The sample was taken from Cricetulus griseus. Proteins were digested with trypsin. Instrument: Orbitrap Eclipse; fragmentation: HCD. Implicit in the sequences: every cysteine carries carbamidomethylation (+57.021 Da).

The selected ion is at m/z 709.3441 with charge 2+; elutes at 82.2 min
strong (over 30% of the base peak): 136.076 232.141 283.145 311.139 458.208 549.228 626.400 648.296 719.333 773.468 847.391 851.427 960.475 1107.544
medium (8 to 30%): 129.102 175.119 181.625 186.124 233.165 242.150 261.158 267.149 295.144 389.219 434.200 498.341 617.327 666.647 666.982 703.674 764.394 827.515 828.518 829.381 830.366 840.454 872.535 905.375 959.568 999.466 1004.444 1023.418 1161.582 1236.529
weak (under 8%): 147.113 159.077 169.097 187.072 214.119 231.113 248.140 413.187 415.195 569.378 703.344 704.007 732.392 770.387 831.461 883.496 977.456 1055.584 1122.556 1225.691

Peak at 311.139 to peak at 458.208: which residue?
A difference of 147.069 is observed; it matches phenylalanine (F), residue mass 147.068.

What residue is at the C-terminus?
Arginine, i.e. R.

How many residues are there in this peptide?
The peptide has 12 residues.

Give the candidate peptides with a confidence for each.
* YFFLQAVDSDGR: confident

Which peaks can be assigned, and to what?
y1 at 175.119; y2 at 232.141; y4 at 434.200; y5 at 549.228; y6 at 648.296; y7 at 719.333; y8 at 847.391; y9 at 960.475; y10 at 1107.544; b2 at 311.139; b3 at 458.208; b6 at 770.387; y8-H2O at 829.381; y8-NH3 at 830.366; y8-H2O²⁺ at 415.195; a2 at 283.145; internal LQ at 242.150; internal FF-CO at 267.149; internal FF at 295.144; internal FLQ at 389.219; imm Y at 136.076
Probably mixed in: IKVDEFVTDNLSFDQINK (3+), giving y1 at 147.113; y2 at 261.158; y5 at 617.327; b6 at 732.392; y6 at 764.394; b7 at 831.461; y7 at 851.427; b10 at 1161.582